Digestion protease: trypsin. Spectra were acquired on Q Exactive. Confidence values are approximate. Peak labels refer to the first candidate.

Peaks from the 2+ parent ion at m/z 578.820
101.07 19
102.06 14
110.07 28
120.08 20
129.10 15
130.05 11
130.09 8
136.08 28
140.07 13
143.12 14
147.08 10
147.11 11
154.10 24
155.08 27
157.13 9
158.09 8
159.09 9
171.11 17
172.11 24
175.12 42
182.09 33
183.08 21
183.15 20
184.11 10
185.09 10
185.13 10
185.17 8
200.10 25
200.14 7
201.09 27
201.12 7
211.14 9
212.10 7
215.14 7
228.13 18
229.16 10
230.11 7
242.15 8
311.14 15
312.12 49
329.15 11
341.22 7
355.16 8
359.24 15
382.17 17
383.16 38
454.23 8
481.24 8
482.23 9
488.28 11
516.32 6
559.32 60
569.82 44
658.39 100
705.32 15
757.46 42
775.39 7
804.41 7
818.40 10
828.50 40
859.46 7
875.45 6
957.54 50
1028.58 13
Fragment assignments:
| m/z | ion |
|---|---|
| 101.07 | a_1+ |
| 102.06 | imm(E) |
| 143.12 | internal AV-CO |
| 157.13 | internal LA-CO |
| 158.09 | y_1-NH3+ |
| 171.11 | internal AV |
| 172.11 | a_2+ |
| 175.12 | y_1+ |
| 182.09 | b_2-H2O+ |
| 183.08 | b_2-NH3+ |
| 185.13 | internal LA |
| 200.10 | b_2+ |
| 201.09 | internal AE |
| 311.14 | b_3-H2O+ |
| 312.12 | b_3-NH3+ |
| 329.15 | b_3+ |
| 341.22 | internal AVVA |
| 359.24 | y_3+ |
| 382.17 | b_4-H2O+ |
| 383.16 | b_4-NH3+ |
| 481.24 | b_5-H2O+ |
| 482.23 | b_5-NH3+ |
| 488.28 | y_4+ |
| 559.32 | y_5+ |
| 569.82 | parent-H2O++ |
| 658.39 | y_6+ |
| 757.46 | y_7+ |
| 828.50 | y_8+ |
| 957.54 | y_9+ |
| 1028.58 | y_10+ |
Sequence: QAEAVVAELAR
Probability: 0.99
Close rivals: none
Chemical formula: C49H85N15O17 | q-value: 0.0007 | Neutral mass: 1155.625 Da